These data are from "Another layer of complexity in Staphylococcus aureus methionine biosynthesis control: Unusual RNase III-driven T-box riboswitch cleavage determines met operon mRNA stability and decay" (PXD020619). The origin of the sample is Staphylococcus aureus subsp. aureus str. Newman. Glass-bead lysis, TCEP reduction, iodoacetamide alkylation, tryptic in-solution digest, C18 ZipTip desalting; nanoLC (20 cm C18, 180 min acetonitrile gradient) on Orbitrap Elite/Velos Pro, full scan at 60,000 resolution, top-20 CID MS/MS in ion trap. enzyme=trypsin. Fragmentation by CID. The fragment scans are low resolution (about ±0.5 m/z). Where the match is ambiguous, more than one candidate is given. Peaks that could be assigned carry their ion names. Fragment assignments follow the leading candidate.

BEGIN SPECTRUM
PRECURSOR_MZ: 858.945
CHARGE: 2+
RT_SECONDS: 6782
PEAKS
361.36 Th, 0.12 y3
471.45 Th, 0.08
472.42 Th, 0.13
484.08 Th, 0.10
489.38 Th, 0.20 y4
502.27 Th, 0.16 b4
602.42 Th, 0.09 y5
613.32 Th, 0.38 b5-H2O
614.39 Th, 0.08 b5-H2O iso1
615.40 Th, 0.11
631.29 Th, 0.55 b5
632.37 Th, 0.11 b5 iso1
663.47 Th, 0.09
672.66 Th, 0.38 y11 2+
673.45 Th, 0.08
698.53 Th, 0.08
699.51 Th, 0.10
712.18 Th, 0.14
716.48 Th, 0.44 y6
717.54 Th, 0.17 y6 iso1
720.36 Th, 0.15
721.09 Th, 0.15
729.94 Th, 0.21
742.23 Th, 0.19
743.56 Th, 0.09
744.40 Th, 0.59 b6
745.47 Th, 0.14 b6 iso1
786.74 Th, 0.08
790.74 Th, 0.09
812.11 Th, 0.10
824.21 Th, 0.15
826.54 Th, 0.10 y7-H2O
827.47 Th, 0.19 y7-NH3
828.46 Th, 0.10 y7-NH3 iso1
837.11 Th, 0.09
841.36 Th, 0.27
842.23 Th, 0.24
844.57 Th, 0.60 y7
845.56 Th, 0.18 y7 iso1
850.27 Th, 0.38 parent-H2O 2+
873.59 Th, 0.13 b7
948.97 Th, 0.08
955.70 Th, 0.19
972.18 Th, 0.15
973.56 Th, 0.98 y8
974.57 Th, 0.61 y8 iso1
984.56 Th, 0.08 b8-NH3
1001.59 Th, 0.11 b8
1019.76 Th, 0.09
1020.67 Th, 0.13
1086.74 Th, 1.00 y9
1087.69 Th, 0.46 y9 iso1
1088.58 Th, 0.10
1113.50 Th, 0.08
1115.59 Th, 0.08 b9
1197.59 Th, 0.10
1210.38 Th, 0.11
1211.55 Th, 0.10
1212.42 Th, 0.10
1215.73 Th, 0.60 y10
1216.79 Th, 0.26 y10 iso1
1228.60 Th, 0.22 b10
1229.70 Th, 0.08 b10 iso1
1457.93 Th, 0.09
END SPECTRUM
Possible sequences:
#1 [Gln->pyro-Glu]-QFDKEIEQNIQTLK 99%
Modified residues: cyclisation to pyroglutamate on the N-terminus
Calculated mass: 1715.8730 Da
Share of listed intensity explained: 70%
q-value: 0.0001
Source protein: Aspartate transaminase (NWMN_1871, A0A0H3K9C1)
Residues: 326-339
Measured neutral mass: 1715.875 Da